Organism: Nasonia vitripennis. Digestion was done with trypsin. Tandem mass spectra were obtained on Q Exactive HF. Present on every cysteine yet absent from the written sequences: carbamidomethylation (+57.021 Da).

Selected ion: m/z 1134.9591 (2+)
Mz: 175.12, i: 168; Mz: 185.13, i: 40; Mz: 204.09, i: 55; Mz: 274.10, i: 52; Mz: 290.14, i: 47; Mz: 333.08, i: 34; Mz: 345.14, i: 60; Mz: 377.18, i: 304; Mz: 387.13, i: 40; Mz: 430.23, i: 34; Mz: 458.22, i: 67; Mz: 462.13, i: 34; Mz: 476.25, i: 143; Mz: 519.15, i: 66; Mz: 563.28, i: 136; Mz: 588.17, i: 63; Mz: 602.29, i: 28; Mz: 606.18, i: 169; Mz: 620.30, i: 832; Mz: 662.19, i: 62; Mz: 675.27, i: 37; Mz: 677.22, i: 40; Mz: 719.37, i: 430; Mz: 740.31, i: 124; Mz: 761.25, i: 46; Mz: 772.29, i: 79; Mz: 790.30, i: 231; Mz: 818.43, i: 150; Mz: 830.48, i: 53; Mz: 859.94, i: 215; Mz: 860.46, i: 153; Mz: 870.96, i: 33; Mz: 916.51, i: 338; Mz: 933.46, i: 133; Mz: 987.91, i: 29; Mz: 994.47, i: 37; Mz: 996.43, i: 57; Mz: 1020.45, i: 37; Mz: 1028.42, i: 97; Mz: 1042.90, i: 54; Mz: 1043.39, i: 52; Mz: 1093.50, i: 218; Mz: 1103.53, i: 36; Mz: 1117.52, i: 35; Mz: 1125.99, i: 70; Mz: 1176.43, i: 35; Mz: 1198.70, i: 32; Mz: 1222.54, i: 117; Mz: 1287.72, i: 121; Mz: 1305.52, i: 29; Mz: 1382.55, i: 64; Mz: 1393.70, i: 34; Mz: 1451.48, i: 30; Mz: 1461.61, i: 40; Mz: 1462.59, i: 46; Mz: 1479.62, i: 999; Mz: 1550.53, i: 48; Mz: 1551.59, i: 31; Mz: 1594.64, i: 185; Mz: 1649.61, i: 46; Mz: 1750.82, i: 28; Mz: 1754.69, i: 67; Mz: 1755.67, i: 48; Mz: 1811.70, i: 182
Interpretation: IASGEGCDPCECDVVGSVSDR
Reliability: 99%
Mods: only the fixed ones
Chemical formula: C87H141N27O38S3
Monoisotopic mass: 2267.9093 Da
Error: -2.5 ppm
Share of listed intensity explained: 72%
Bonds covered: 16 of 20
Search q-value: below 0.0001
Taxon: Nasonia vitripennis
Observed mass: 2267.904 Da
Order taken from the database: I1-A2, S3-E5, G6-C7
Annotated peaks: y1 (175.12), b2 (185.13), internal SGE (274.10), y2 (290.14), internal GCD (333.08), internal ASGE (345.14), y3 (377.18), internal PCE (387.13), a5 (430.23), b5 (458.22), internal EGCD (462.13), y4 (476.25), y5 (563.28), y6-H2O (602.29), y6 (620.30), internal PCECD (662.19), b7 (675.27), y7 (719.37), y13(2+) (740.31), internal PCECDV (761.25), b8-H2O (772.29), b8 (790.30), y8 (818.43), y9 (933.46), y19(2+) (1042.90), y10 (1093.50), b11 (1176.43), y11 (1222.54), y12 (1382.55), b13 (1451.48), y13-H2O (1461.61), y13-NH3 (1462.59), y13 (1479.62), y14 (1594.64), b15 (1649.61), y16 (1811.70)